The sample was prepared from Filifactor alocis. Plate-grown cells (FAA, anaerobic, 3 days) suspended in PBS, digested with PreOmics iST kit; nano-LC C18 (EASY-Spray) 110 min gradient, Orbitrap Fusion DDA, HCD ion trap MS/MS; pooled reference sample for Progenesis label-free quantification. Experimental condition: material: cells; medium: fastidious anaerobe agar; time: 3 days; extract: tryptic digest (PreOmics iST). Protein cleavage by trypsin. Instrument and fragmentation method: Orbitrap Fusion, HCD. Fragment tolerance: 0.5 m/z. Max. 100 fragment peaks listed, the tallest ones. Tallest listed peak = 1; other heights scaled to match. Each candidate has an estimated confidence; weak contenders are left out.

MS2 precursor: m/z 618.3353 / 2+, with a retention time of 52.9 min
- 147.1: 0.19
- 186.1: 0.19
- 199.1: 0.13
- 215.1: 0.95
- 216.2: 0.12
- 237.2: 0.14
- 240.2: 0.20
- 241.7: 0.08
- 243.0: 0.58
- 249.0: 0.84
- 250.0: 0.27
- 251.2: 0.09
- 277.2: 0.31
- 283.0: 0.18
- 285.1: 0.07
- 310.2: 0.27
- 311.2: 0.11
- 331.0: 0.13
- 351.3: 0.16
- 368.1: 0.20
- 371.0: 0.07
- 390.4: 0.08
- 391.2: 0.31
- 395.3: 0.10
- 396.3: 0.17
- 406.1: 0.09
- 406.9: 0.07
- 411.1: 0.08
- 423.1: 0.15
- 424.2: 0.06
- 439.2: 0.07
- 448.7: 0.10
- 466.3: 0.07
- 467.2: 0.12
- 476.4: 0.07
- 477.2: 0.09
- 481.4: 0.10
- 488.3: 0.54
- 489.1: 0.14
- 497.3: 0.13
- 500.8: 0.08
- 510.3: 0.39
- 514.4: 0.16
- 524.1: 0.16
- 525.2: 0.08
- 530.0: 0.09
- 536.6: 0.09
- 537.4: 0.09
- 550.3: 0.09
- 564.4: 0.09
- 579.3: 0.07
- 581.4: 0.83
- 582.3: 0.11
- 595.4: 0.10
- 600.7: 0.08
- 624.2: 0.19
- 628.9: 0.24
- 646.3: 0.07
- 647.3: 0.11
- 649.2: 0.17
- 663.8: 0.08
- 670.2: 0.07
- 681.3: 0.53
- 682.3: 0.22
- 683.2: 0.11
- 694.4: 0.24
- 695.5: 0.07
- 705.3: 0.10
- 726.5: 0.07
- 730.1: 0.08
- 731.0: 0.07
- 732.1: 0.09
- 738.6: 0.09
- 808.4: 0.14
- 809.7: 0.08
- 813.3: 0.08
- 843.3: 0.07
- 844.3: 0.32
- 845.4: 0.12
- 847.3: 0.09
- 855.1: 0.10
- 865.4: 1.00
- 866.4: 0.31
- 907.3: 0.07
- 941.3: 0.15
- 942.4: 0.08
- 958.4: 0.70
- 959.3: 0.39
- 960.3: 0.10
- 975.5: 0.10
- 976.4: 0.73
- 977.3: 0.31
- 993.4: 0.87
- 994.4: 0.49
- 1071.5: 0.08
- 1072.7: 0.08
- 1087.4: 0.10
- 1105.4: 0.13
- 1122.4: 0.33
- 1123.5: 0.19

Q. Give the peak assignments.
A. y1 147.1 | a2 215.1 | b2 243.0 | y2 310.2 | b3 371.0 | b4-NH3 411.1 | y3 423.1 | y9++ 497.3 | y4 510.3 | b5-H2O 524.1 | y5 581.4 | y5 13C 582.3 | y6 694.4 | y6 13C 695.5 | b7 726.5 | y7 808.4 | b8 813.3 | y8 865.4 | y8 13C 866.4 | y9-H2O 975.5 | y9 993.4 | y9 13C 994.4 | b10-H2O 1071.5 | y10-NH3 1105.4 | y10 1122.4 | y10 13C 1123.5

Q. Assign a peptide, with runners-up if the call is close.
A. IEQGNIASIYK (confidence 99%)